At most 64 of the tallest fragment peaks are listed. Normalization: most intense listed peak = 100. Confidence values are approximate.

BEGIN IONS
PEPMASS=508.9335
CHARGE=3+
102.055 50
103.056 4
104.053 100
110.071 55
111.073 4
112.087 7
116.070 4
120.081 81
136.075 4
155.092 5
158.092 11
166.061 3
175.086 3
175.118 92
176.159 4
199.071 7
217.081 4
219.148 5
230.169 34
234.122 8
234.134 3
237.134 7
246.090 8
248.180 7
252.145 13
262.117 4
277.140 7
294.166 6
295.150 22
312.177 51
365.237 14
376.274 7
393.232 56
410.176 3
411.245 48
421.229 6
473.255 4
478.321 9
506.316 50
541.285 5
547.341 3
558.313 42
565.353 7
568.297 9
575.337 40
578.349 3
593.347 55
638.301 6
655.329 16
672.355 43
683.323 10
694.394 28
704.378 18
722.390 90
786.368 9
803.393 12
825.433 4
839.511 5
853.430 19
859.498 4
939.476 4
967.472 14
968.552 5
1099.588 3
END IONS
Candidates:
- (tmt)-YLSEMNFVHR, probability 99%
Chemical formula: C66[13C]4H106N17[15N]O18S; Calculated mass: 1523.7758 Da; Precursor error: +1.9 ppm; Matched intensity: 90%; Protein: receptor protein-tyrosine kinase (NEMVEDRAFT_v1g234961, A7S5K8); Protein positions: 173-182; Species: Nematostella vectensis; Residues whose order the peaks leave open: none
Marked peaks: y1 175.118 | y2 312.177 | y3 411.245 | y4 558.313 | y5 672.355 | y6 803.393 | b1 393.232 | b2 506.316 | b3 593.347 | b4 722.390 | b5 853.430 | b6 967.472 | y1-NH3 158.092 | y2-H2O 294.166 | y2-NH3 295.150 | y4-NH3 541.285 | y5-NH3 655.329 | y6-NH3 786.368 | b3-H2O 575.337 | b4-H2O 704.378 | a1 365.237 | a2 478.321 | a3 565.353 | a4 694.394 | a5 825.433 | a6 939.476 | internal SE-H2O 199.071 | internal SE 217.081 | internal NF-CO 234.122 | internal VH 237.134 | internal MN 246.090 | internal NF 262.117 | imm E 102.055 | imm M 104.053 | imm H 110.071 | imm R-NH3 112.087 | imm F 120.081 | imm Y 136.075 | cleaved tag 230.169 | imm H isotope 111.073

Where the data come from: Sample species: Nematostella vectensis. The sample: material: decellularized mesoglea (extracellular matrix). Digestion enzyme: trypsin. The instrument used was Q Exactive.